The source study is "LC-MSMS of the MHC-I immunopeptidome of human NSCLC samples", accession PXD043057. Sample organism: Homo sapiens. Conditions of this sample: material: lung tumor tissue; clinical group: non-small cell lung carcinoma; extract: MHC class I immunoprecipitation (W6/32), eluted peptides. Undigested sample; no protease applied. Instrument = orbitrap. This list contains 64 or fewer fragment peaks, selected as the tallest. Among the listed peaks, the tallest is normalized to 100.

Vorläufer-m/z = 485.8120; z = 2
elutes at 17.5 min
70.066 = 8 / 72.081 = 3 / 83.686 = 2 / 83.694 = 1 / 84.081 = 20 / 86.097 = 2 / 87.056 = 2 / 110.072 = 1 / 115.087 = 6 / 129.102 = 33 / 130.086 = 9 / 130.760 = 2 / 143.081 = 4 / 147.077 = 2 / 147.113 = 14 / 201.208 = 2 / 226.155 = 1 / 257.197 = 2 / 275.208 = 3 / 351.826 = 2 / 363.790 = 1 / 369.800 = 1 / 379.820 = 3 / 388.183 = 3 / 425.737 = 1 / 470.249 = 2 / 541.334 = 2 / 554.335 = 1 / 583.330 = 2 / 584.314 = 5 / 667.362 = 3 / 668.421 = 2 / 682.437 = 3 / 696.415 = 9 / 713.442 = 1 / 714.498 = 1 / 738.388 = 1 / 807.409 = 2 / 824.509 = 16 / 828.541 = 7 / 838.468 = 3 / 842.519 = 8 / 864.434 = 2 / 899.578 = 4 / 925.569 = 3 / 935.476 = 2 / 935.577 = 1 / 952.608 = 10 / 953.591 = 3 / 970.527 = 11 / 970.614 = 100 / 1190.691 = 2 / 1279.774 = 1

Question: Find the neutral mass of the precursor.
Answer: 969.609 Da = 2 × (m/z − 1.00728).

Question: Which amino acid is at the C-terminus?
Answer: Lysine (K)

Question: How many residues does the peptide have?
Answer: Its length is 9 residues.

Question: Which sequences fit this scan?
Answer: AANGRILKK (almost certain, 99%)

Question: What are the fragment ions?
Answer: {"Imm-K-NH3": 84.081, "Imm-L/I": 86.097, "Imm-N": 87.056, "a2": 115.087, "y1-H2O": 129.102, "y1-NH3": 130.086, "b2": 143.081, "y1": 147.113, "y2-H2O": 257.197, "y2": 275.208, "b5": 470.249, "b6": 583.330, "a7": 668.421, "b7": 696.415, "y6": 714.498, "b8": 824.509, "y7": 828.541, "y8": 899.578, "precursor": 970.614}

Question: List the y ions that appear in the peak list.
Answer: y1, y2, y6, y7 and y8.